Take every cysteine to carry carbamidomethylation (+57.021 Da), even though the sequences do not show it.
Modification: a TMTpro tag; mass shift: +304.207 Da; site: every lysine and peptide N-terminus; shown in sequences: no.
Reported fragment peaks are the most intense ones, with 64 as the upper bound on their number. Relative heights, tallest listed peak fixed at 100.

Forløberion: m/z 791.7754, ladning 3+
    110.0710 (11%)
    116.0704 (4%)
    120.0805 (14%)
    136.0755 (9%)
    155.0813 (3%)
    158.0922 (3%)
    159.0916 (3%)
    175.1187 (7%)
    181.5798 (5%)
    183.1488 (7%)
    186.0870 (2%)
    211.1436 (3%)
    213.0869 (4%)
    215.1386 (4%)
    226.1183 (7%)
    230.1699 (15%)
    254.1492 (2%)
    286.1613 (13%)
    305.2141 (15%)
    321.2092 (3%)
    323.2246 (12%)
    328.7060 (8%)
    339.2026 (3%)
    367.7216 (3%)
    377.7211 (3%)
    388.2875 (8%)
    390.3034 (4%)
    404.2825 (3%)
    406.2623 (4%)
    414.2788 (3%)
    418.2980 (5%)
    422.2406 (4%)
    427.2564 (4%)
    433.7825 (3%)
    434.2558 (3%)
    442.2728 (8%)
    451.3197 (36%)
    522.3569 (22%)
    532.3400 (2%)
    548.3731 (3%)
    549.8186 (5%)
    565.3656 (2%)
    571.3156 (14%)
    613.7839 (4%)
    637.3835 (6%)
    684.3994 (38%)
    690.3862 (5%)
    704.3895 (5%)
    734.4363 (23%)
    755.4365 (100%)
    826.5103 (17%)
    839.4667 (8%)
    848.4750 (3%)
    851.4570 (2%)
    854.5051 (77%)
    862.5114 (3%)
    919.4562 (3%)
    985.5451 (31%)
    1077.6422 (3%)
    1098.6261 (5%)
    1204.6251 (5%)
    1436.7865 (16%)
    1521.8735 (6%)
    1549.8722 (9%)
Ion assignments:
- y1+ +K, 451.3197
- y2+ +A, 522.3569
- y3+ +D, 637.3835
- y4+ +P, 734.4363
- y4++, 367.7216
- y5+ +N, 848.4750
- b1+ +H, 442.2728
- b2+ +E, 571.3156
- b2++, 286.1613
- b3+ +I, 684.3994
- b4+ +A, 755.4365
- b5+ +V, 854.5051
- b6+ +M, 985.5451
- b7+ +L, 1098.6261
- b7++, 549.8186
- b10-H2O++, 690.3862
- b11-H2O+, 1436.7865
- a1+, 414.2788
- a5+, 826.5103
- internal AN-CO, 158.0922
- internal AN, 186.0870
- internal PD, 213.0869
- imm(H), 110.0710
- whole tag, 305.2141
Ranking:
#1 HEIAVMLLEGGANPDAK, 99%
Modified residues: only the fixed ones | Molecular formula: C92[13C]14H175N23[15N]4O31S | Calculated mass: 2372.3019 Da | Intensity explained: 69% | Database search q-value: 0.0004 | From protein: 26S proteasome non-ATPase regulatory subunit 10 (Psmd10, Q9Z2X2) | Location: 119-135 | Order taken from the database: L8-A12
Probable co-eluting peptide: LGNDFM(ox)GITLASSQAVSNAR (3+), giving y1+ 175.1187, b4+ 704.3895, b5+ 851.4570, y9+ 919.4562, y12+ 1204.6251

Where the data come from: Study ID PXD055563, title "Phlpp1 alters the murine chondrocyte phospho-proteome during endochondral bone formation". organism=Mus musculus. The sample: material: chondrocytes; extract: total protein (unenriched); fraction: 08. Protein cleavage by trypsin. Analysis was carried out on Orbitrap Fusion Lumos.